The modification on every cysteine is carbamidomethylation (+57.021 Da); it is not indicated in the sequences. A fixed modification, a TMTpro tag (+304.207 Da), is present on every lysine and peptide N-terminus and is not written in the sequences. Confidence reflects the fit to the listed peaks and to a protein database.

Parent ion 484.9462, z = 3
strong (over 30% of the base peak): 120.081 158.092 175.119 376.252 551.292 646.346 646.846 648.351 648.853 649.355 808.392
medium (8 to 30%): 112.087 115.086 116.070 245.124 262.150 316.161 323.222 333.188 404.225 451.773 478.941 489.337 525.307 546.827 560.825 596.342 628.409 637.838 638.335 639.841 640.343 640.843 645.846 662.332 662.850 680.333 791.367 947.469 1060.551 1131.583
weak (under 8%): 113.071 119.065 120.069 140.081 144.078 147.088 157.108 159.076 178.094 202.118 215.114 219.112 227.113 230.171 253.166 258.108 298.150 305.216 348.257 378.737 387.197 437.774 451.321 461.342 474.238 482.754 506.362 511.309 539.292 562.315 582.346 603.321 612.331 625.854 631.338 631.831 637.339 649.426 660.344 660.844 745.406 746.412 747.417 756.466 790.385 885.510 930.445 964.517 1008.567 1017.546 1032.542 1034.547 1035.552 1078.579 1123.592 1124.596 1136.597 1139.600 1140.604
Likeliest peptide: ALRQEFAASR
Posterior probability: 99%
Mods: only the fixed ones
Formula: C57[13C]7H106N18[15N]2O18
Monoisotopic mass: 1451.8170 Da
Matched intensity: 47%
Bond coverage: 9 of 9
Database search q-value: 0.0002
Neutral mass: 1451.817 Da
Residues whose order the peaks leave open: none
Fragment assignments:
- 112.087: imm R-NH3
- 120.081: imm F
- 157.108: y1-H2O
- 158.092: y1-NH3
- 159.076: internal AS
- 175.119: y1
- 219.112: internal FA
- 245.124: y2-NH3
- 258.108: internal QE
- 262.150: y2
- 305.216: tag ion
- 316.161: y3-NH3
- 323.222: b3++
- 333.188: y3
- 348.257: a1
- 376.252: b1
- 378.737: b4-NH3++
- 387.197: y4-NH3
- 404.225: y4
- 451.773: b5++
- 461.342: a2
- 474.238: y8-NH3++
- 478.941: p-H2O+++
- 482.754: y8++
- 489.337: b2
- 525.307: b6++
- 539.292: y9++
- 551.292: y5
- 560.825: b7++
- 596.342: b8++
- 628.409: b3-NH3
- 631.338: b9-NH3++
- 662.332: y6-H2O
- 680.333: y6
- 756.466: b4-NH3
- 790.385: y7-H2O
- 791.367: y7-NH3
- 808.392: y7
- 885.510: b5-NH3
- 947.469: y8-NH3
- 1060.551: y9-NH3

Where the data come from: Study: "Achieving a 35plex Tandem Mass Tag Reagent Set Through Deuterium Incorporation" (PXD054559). Biological source: Homo sapiens. Conditions of this sample: material: cells. Digestion was done with trypsin. Fragmentation technique: HCD.